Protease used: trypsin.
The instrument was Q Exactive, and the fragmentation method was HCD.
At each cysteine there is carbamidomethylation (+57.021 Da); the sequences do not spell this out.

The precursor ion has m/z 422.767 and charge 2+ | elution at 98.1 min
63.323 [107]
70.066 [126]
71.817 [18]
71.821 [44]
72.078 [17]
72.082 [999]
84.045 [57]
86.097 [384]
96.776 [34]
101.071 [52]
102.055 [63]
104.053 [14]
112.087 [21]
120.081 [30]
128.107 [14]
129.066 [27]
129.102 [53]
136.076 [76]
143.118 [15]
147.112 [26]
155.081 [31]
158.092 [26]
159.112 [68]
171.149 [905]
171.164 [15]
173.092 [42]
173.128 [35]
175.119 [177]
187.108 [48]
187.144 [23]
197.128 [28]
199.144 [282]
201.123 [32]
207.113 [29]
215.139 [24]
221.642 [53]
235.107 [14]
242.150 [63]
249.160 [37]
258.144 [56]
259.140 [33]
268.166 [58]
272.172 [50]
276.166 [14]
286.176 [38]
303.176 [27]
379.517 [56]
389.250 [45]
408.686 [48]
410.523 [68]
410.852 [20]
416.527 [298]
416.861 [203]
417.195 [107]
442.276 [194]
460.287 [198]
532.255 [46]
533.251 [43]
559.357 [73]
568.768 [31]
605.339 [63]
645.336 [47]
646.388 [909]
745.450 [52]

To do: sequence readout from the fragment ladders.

The 2+ precursor at m/z 422.767 corresponds to a neutral mass of 843.519 Da.

y-ion series, C-terminus onward, starting at 19.018 (water plus a proton):
y1 175.119: +156.101 = R
y2 276.166: +101.047 = T
y3 389.250: +113.084 = L/I
y4 460.287: +71.037 = A
y5 559.357: +99.070 = V
y6 646.388: +87.031 = S
y7 745.450: +99.062 = V
What is left from the last y ion to MH+: 99.08 = V

Beginning at a proton (1.007), read the b ions from the N-terminus:
b2 199.144: +198.137 = tentatively V + V
b3 286.176: +87.032 = S

With a calculated mass of 843.518 Da, VVSVALTR is the matched peptide. Caveat: nothing in these steps tells L from I.

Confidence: confident, 99%
Fragment annotation:
m/z 72.08: imm V
m/z 646.39: y6
m/z 171.15: a2
m/z 86.10: imm L/I
m/z 199.14: b2
m/z 460.29: y4
m/z 442.28: y4-H2O
m/z 175.12: y1
m/z 559.36: y5
m/z 159.11: internal VS-CO
m/z 268.17: b3-H2O
m/z 258.14: internal SVA
m/z 221.64: y4-H2O 2+
m/z 745.45: y7
m/z 187.11: internal VS
m/z 389.25: y3
m/z 286.18: b3
m/z 259.14: y2-NH3
m/z 197.13: internal LT-H2O
m/z 158.09: y1-NH3
m/z 215.14: internal LT
m/z 187.14: internal LT-CO
m/z 112.09: imm R-NH3
m/z 276.17: y2